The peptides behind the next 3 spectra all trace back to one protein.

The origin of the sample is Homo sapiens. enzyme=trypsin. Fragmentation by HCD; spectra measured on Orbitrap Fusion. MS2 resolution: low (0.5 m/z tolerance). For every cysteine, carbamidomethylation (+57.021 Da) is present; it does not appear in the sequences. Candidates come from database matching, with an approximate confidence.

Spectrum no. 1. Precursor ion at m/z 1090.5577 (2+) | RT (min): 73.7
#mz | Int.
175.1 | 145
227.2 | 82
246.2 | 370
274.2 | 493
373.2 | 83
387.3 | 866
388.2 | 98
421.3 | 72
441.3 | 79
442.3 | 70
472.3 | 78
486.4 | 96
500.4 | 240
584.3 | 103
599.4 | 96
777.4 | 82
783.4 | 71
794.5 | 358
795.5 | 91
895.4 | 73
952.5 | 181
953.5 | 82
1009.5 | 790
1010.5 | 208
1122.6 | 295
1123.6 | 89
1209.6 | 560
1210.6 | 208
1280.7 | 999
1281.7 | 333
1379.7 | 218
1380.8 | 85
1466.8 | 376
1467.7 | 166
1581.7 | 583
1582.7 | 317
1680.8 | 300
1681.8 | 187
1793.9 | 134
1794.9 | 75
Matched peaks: 175.1 y1 +R, 421.3 y3 +MD, 584.3 y4 +Y, 794.5 y6 +PL, 895.4 y7 +T, 952.5 y8 +G, 1009.5 y9 +G, 1122.6 y10 +L, 1209.6 y11 +S, 1280.7 y12 +A, 1379.7 y13 +V, 1466.8 y14 +S, 1581.7 y15 +D, 1680.8 y16 +V, 1793.9 y17 +L, 274.2 b2 +CL, 387.3 b3 +L, 500.4 b4 +L, 599.4 b5 +V, 777.4 y6-NH3, 783.4 b7-H2O, 246.2 a2, 472.3 a4, 388.2 b3 M+1, 795.5 y6 M+1, 1010.5 y9 M+1, 1123.6 y10 M+1, 1210.6 y11 M+1, 1281.7 y12 M+1, 1380.8 y13 M+1, 1467.7 y14 M+1, 1582.7 y15 M+1, 1681.8 y16 M+1, 1794.9 y17 M+1
Hits:
* CLLLVDSVASLGGTPLYMDR - 99%

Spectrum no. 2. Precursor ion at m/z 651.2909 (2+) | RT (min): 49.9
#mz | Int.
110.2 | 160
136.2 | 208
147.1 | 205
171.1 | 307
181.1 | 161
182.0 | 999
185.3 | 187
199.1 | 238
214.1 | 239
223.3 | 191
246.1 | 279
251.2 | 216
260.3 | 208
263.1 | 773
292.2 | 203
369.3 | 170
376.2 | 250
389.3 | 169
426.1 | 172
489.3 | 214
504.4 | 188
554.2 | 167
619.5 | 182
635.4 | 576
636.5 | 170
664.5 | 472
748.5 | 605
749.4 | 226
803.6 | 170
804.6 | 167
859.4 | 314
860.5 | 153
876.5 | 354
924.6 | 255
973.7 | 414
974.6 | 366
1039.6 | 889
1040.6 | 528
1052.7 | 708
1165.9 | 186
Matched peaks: 147.1 y1 +K, 260.3 y2 +I, 389.3 y3 +E, 504.4 y4 +D, 635.4 y5 +M, 748.5 y6 +I, 876.5 y7 +Q, 1039.6 y8 +Y, 263.1 b2 +DM[Oxidation], 426.1 b3 +Y, 554.2 b4 +Q, 859.4 y7-NH3, 246.1 b2-NH3, 136.2 Imm-Y, 636.5 y5 M+1, 749.4 y6 M+1, 860.5 y7-NH3 M+1, 1040.6 y8 M+1
Hits:
* DM[Oxidation]YQIMDEIK - 99%

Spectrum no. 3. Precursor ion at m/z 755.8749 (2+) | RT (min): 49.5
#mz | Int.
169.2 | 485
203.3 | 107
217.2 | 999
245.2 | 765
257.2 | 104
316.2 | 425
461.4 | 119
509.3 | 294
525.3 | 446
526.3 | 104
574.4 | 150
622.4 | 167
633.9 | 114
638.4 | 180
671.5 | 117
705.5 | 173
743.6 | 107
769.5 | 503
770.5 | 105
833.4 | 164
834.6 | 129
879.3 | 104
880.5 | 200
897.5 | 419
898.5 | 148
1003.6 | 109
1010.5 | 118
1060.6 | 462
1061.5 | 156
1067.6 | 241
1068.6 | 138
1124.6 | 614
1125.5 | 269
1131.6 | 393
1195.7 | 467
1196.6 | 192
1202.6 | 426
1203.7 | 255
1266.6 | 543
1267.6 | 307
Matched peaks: 525.3 y5, 638.4 y6 +I, 769.5 y7 +M, 897.5 y8 +Q, 1010.5 y9 +L, 1067.6 y10 +G, 1124.6 y11 +G, 1195.7 y12 +A, 1266.6 y13 +A, 633.9 y13^2, 245.2 b2 +IM, 316.2 b3 +A, 880.5 y8-NH3, 217.2 a2, 526.3 y5 M+1, 770.5 y7 M+1, 898.5 y8 M+1, 1068.6 y10 M+1, 1125.5 y11 M+1, 1196.6 y12 M+1, 1267.6 y13 M+1
Hits:
* IMAAGGLQMIGSM[Oxidation]SK - 85%
* IMAAGGLQM[Oxidation]IGSMSK - 15%
The doubt is over which residue is modified.

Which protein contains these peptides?
Alanine--glyoxylate aminotransferase (AGXT, P21549).

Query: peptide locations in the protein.
IMAAGGLQMIGSMSK (37-51), DMYQIMDEIK (52-61), CLLLVDSVASLGGTPLYMDR (178-197).

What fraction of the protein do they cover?
11% coverage, from 45 of 392 residues.